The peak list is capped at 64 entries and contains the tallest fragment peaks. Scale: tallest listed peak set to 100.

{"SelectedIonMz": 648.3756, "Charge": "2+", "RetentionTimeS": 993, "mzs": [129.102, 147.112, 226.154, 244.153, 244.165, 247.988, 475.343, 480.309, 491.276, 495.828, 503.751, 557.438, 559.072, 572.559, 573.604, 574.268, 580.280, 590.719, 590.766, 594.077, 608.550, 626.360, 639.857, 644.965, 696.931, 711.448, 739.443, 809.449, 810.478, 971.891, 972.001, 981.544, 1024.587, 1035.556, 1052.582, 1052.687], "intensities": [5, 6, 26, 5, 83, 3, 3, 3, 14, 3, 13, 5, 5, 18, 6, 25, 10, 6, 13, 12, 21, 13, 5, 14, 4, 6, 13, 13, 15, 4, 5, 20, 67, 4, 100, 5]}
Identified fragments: 147.112 is y1 | 244.165 is y2 | 626.360 is b6 | 739.443 is b7 | 810.478 is b8 | 981.544 is b10 | 491.276 is b10++ | 1052.582 is b11 | 129.102 is y1-H2O | 226.154 is y2-H2O | 1035.556 is b11-NH3 | 711.448 is a7 | 1024.587 is a11 | 639.857 is precursor-NH3++
Sequence: IVRDAAIANGAPK
Confidence in the match: very strong, 99%
Formula: C56H98N18O17
Precursor mass error: +0.7 ppm
Bond coverage: 6 of 12
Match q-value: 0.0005
Species: Spironucleus salmonicida
Neutral mass: 1294.737 Da

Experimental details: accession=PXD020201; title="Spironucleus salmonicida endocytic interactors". Source species: Spironucleus salmonicida. Recorded for this sample: extract: native anti-HA co-immunoprecipitation eluate. The peptides result from digestion with trypsin. Instrument of acquisition: Orbitrap Fusion Lumos.